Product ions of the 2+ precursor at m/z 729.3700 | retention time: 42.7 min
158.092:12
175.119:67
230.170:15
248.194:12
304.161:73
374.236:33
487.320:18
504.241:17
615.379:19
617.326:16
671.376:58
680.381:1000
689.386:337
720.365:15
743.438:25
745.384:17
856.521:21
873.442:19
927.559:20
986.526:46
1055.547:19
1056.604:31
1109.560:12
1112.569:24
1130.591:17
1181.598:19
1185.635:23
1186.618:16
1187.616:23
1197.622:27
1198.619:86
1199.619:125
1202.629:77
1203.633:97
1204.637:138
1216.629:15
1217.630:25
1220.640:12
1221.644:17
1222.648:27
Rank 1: (tmtpro)-S(ph)LQQLAEER
Confidence: 99%
Modifications: a TMTpro tag on the N-terminus and phosphorylation on S1; Theoretical neutral mass: 1456.7248 Da; Mass error: +0.5 ppm; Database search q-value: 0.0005; Source protein: Spectrin alpha chain, non-erythrocytic 1 (SPTAN1, Q13813); Position in protein: 1217-1225; Taxon: Homo sapiens; Neutral mass: 1456.725 Da; Order taken from the database: A6-E7
Assigned peaks:
m/z 158.09: y1-NH3+
m/z 175.12: y1+
m/z 304.16: y2+
m/z 487.32: b2-H3PO4+
m/z 504.24: y4+
m/z 615.38: b3-H3PO4+
m/z 617.33: y5+
m/z 680.38: precursor-H3PO4++
m/z 720.37: precursor-H2O++
m/z 743.44: b4-H3PO4+
m/z 745.38: y6+
m/z 856.52: b5-H3PO4+
m/z 873.44: y7+
m/z 927.56: b6-H3PO4+
m/z 986.53: y8+
m/z 1056.60: b7-H3PO4+
m/z 1185.64: b8-H3PO4+

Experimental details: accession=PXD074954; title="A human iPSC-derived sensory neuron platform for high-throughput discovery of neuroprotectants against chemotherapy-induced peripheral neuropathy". The sample material stems from Homo sapiens. The peptides result from digestion with trypsin. Peptides were fragmented with HCD and the spectra were recorded on Orbitrap Ascend.